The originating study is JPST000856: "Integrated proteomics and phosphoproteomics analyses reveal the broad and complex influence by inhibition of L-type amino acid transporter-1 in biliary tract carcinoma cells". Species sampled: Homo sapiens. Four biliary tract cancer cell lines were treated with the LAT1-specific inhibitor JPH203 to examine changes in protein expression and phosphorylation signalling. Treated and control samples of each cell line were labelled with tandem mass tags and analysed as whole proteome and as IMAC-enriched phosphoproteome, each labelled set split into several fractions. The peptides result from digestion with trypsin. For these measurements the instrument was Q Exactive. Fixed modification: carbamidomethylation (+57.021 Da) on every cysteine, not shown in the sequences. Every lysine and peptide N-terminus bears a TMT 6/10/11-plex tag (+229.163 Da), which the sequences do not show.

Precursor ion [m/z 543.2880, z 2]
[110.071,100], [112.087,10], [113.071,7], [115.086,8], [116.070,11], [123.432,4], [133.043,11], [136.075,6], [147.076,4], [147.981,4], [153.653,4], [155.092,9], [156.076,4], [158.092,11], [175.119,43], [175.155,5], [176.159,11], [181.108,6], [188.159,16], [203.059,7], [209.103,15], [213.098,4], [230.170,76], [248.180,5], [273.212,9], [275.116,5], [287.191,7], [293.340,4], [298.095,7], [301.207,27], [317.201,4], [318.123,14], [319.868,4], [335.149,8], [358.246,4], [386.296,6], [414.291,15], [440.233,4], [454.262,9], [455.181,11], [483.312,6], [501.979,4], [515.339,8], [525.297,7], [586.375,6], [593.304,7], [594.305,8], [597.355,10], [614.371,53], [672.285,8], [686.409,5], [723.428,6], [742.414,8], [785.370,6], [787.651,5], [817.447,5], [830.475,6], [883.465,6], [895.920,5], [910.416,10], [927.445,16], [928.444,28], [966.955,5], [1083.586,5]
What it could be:
#1 ALEAHCR 95%
PTMs: only the fixed ones
Molecular formula: C42[13C]4H77N14[15N]O13S
Intensity explained: 60%
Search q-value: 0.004
Protein: Serine/threonine-protein phosphatase 2A 56 kDa regulatory subunit gamma isoform (PPP2R5C, Q13362)
Residues: 508-514
Protein's organism: Homo sapiens
Precursor neutral mass: 1084.561 Da
Peak labels:
ion	m/z
imm(H)	110.071
imm(R-NH3)	112.087
imm(C(cam))	133.043
y1-NH3+	158.092
y1+	175.119
int(AH-CO)	181.108
int(AH)	209.103
tag ion	230.170
a1+	273.212
int(HC)	298.095
b1+	301.207
y2-NH3+	318.123
y2+	335.149
a2+	386.296
b2+	414.291
y3-NH3+	455.181
a3+	515.339
a4+	586.375
b4+	614.371
y5+	672.285
y6+	785.370